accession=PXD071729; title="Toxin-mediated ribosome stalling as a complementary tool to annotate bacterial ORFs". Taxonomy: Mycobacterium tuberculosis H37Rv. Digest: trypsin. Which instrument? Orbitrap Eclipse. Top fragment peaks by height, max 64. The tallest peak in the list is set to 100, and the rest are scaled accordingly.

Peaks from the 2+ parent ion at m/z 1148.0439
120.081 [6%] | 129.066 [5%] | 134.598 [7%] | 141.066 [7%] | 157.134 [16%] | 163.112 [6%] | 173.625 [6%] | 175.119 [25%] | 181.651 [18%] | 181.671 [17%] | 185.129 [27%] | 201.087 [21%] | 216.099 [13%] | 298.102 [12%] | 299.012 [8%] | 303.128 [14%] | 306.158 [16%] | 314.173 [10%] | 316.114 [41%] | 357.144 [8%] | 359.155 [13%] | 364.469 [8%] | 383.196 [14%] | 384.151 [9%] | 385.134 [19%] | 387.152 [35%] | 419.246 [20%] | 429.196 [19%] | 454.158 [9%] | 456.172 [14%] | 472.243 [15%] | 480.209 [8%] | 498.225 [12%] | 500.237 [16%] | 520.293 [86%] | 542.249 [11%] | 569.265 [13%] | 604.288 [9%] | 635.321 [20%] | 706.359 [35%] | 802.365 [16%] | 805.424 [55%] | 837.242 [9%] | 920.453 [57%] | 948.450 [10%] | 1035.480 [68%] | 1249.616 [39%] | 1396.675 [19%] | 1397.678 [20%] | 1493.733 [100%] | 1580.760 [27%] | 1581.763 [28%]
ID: IAEDASQSPFTIDDVADTLMR
Match confidence: confident, 99%
Modifications: none | Formula: C97H155N25O37S | Calculated monoisotopic mass: 2294.0736 Da | Error: -0.2 ppm | Explained intensity: 78% | Bond coverage: 17 of 20 | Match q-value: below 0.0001 | From protein: Nucleoside triphosphate pyrophosphohydrolase (mazG, P96379) | Observed mass: 2294.073 Da | Order not fixed by the main ion series: I1-A2, S6-Q7, T11-I12
Ions assigned:
1493.733  y13
520.293  y4
1035.480  y9
920.453  y8
805.424  y7
316.114  int AED
1249.616  y11
387.152  int AEDA
706.359  y6
1581.763  y14 isotope
185.129  b2
1580.760  y14
175.119  y1
201.087  int AE
419.246  y3
635.321  y5
1397.678  y12 isotope
1396.675  y12
429.196  b4
500.237  b5
306.158  y2
157.134  a2
802.365  b8
472.243  a5
216.099  int SQ
569.265  b6-18
298.102  int AED-18
314.173  b3
120.081  imm. F